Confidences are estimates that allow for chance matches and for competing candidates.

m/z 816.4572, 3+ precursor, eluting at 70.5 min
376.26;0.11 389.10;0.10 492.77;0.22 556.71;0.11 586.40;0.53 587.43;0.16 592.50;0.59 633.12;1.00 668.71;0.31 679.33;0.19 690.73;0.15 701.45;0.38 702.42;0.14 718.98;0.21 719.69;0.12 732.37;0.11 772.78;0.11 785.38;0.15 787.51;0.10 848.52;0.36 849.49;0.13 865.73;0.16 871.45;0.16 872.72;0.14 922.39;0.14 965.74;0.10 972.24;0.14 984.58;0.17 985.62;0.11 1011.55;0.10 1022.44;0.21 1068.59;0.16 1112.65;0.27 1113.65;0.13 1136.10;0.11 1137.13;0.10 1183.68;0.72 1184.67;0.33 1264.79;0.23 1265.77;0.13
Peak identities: y1+ at 376.26 | y3+ at 586.40 | y4+ at 701.45 | y5+ at 848.52 | y6+ at 1011.55 | y7+ at 1068.59 | y9+ at 1264.79 | y9++ at 633.12 | y10++ at 668.71 | y11++ at 732.37 | b7+ at 871.45 | b8+ at 984.58 | b8++ at 492.77 | b9+ at 1112.65 | b9++ at 556.71 | b10+ at 1183.68 | b10++ at 592.50 | b12++ at 690.73 | b13++ at 718.98 | y3+ 13C at 587.43 | y4+ 13C at 702.42 | y5+ 13C at 849.49 | b8+ 13C at 985.62 | b9+ 13C at 1113.65 | b10+ 13C at 1184.67 | y9+ 13C at 1265.77
Candidate: [+229.1629]-AIIGDDGIQAPVGYFDPLK[+229.1629]
Confidence: almost certain, 99%
Molecular formula: C108[13C]8H181N23[15N]2O32 | Calculated mass: 2446.3514 Da | Explained intensity: 79% | Cleavages seen: 10 of 18 | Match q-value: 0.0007 | From protein: Uncharacterized protein (PECAL_3P20540, A0A8J2SSN6) | Protein's organism: Pelagomonas calceolata

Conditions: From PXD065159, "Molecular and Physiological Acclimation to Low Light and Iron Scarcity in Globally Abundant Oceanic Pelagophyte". This sample is of Pelagomonas calceolata origin. The study examines how the marine pelagophyte Pelagomonas calceolata acclimates to combined iron and light limitation. Cultures grown at high or low light and iron replete, deplete, or iron-resupplied were sampled at day and night for TMT-labelled proteomics, pooled into five TMT 10-plex sets with internal reference channels and fractionated by high-pH chromatography. The sample: strain: CCMP1756; material: cells; medium: Aquil synthetic seawater; mixed conditions: iron replete, deplete and resupply at high and low light, day and night, plus pooled reference; fraction: 3. Digestion enzyme: trypsin. The peptide ions were fragmented by CID; the mass spectrometer was LTQ Orbitrap Velos. Fragment masses are of low resolution, good to about 0.5 m/z.